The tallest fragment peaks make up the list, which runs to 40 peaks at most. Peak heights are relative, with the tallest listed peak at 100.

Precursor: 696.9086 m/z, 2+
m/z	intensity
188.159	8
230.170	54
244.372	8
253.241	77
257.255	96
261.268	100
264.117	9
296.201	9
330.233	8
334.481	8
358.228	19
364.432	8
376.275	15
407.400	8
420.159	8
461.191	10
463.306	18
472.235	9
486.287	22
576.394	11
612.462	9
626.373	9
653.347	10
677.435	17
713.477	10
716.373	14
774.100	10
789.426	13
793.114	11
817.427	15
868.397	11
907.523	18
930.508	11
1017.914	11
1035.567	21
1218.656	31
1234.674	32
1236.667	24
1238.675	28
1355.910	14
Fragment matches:
376.275 → y1 +K(tmt)
463.306 → y2 +S
576.394 → y3 +L
677.435 → y4 +T
907.523 → y6 +TE
358.228 → b1 +(tmt)-Q
486.287 → b2 +Q
716.373 → b4 +TE
817.427 → b5 +T
930.508 → b6 +L
330.233 → a1
789.426 → a5
230.170 → whole tag
Top candidate: (tmt)-QQTETLSK(tmt) (near certain, 99%)
Precursor mass error: +0.0 ppm; Bonds covered: 6 of 7; Protein: Tetratricopeptide repeat protein 30 (MGAL_10B014337, A0A8B6CPP5); Location: 371-378; Measured neutral mass: 1391.803 Da; Residues the ladder does not order: T3-E4

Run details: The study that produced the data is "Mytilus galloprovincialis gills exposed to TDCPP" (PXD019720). Sample from Mytilus galloprovincialis. Recorded for this sample: run type: fraction series; material: gills; mixed conditions: control, solvent control (acetone) and TDCPP 10 µg/L at 7 and 28 days; extract: high pH reversed-phase peptide fraction; fraction: fraction 4. enzyme=trypsin. Instrument | LTQ Orbitrap Elite.